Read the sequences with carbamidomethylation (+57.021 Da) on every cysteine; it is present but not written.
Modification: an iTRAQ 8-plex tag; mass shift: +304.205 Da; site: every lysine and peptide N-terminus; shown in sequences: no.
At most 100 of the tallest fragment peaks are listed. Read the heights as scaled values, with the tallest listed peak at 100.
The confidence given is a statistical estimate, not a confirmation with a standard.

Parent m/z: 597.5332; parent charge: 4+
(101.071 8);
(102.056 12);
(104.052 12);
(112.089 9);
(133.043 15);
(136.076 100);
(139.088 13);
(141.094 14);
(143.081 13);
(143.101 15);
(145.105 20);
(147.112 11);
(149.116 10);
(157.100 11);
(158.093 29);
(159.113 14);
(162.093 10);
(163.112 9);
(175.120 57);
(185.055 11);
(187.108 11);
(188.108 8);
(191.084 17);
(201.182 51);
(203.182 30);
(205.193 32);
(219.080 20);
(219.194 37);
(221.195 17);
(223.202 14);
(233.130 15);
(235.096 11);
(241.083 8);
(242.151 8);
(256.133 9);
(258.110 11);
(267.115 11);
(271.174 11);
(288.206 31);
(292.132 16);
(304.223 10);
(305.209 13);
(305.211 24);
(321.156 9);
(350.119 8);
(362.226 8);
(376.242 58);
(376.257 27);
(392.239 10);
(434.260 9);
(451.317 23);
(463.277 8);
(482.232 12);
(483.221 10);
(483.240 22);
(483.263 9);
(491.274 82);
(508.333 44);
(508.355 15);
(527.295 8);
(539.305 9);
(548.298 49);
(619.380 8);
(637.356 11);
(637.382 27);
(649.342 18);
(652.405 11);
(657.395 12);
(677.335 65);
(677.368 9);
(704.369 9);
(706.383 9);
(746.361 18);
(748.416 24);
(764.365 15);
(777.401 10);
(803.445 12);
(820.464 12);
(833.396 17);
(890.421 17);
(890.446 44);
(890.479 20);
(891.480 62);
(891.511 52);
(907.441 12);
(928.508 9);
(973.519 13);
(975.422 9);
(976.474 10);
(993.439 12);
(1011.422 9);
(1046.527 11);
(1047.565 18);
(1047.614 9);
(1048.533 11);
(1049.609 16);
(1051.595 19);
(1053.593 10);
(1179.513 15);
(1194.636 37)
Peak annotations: 136.076 immonium Y, 491.274 b2, 677.335 b4, 548.298 b3, 508.333 y2, 376.257 b1, 637.382 y3, 305.211 intact tag, 748.416 y4-NH3, 451.317 y1, 746.361 b5-H2O, 649.342 a4, 1179.513 b9-H2O, 764.365 b5, 133.043 immonium C(cam), 104.052 immonium M, 993.439 b7-H2O, 928.508 y5, 1011.422 b7, 619.380 y3-H2O, 101.071 immonium Q, 350.119 internal-SMM, 463.277 a2
Best candidate: ADGESCSVSMMYQEGK
Estimated confidence: 99%
Other possibilities: none
PTMs: only the fixed ones; Molecular formula: C84[13C]14H159N25[15N]2O35S3; Precursor mass error: -1.1 ppm; Measured neutral mass: 2386.104 Da; Residues whose order the peaks leave open: C6-S7, V8-M11, Y12-Q13

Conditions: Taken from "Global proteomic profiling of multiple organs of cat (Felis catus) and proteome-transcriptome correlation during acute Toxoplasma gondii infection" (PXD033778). The material is from Felis catus. Recorded for this sample: time: 7 days post-infection. Digestion: trypsin. Source instrument: TripleTOF 5600.